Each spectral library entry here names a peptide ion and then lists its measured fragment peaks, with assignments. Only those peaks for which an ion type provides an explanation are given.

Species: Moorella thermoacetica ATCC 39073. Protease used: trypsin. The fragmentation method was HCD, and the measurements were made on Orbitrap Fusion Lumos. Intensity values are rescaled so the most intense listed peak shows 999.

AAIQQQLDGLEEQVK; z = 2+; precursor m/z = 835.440
246.180 [130] <y2>
256.166 [134] <b3>
313.186 [93] <int AIQ>
356.228 [109] <y3-H2O>
370.210 [99] <int IQQ>
374.242 [177] <y3>
384.221 [158] <b4>
415.185 [88] <int DGLE>
485.278 [103] <y4-H2O>
494.272 [77] <b5-H2O>
503.285 [199] <y4>
512.285 [106] <b5>
632.327 [260] <y5>
698.861 [111] <y12-H2O²⁺>
802.432 [617] <y7>
899.441 [94] <y8-H2O>
917.459 [999] <y8>
1030.540 [555] <y9>
1141.571 [242] <y10-NH3>
1158.600 [218] <y10>
1268.653 [118] <y11-H2O>
1269.638 [304] <y11-NH3>
1286.660 [187] <y11>
1397.690 [124] <y12-NH3>
1414.716 [112] <y12>
Assignment confidence: firm, 99%